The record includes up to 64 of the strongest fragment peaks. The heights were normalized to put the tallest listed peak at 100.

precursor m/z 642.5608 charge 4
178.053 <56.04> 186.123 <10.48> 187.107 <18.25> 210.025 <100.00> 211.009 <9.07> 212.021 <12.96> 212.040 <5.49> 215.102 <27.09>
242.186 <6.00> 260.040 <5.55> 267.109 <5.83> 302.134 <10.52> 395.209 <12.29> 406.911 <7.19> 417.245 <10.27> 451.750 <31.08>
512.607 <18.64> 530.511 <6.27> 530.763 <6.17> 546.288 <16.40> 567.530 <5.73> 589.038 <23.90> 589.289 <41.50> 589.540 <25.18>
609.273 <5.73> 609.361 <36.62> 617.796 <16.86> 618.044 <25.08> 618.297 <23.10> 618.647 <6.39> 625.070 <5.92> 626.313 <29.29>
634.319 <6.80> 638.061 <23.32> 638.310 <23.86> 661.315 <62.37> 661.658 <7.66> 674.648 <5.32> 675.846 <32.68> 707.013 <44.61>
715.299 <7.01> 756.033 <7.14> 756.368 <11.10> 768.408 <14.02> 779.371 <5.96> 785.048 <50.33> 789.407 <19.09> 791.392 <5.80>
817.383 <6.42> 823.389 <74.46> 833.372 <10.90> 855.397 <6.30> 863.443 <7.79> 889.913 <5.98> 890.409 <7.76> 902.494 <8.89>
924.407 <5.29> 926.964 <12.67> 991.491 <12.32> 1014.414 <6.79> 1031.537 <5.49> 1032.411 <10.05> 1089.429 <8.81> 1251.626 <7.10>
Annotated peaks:
y3	417.245
y4	546.288
y5	661.315
y6	789.407
y6++	395.209
y7	902.494
y7++	451.750
y8	1031.537
y10	1251.626
y10++	626.313
y11++	675.846
y13++	768.408
y13+++	512.607
y16++	926.964
y17++	991.491
y18+++	707.013
y19+++	756.033
y20+++	785.048
y20++++	589.038
y21+++	823.389
b2	215.102
b3	302.134
b6	715.299
b11++	609.273
b15++	833.372
b16++	889.913
b18+++	674.648
y9-NH3++	589.289
y10-NH3++	617.796
b9-H2O	1014.414
a2	187.107
p-H2O++++	638.061
p-NH3++++	638.310
int GK	186.123
int LK	242.186
int HE	267.109
y10-NH3++ isotope	618.297
y19+++ isotope	756.368
b16++ isotope	890.409
Candidate: VDSFHESTEGKVGYELKDEIER 99%
Modified residues: none; Elemental formula: C111H171N29O41; Precursor error: -1.8 ppm; Backbone bonds with an ion: 15 of 21; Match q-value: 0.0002; Taxon: Homo sapiens; Precursor neutral mass: 2566.214 Da; Order not shown by the fragments: S7-E9, G10-K11, G13-Y14, I20-R22

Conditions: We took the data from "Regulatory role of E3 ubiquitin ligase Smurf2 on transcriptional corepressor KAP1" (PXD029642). The biological source of the sample is Homo sapiens. Sample conditions: strain: HEK293T; material: cells; genotype: FLAG-KAP1 overexpression. Digestion enzyme: trypsin. Acquired on Q Exactive with HCD.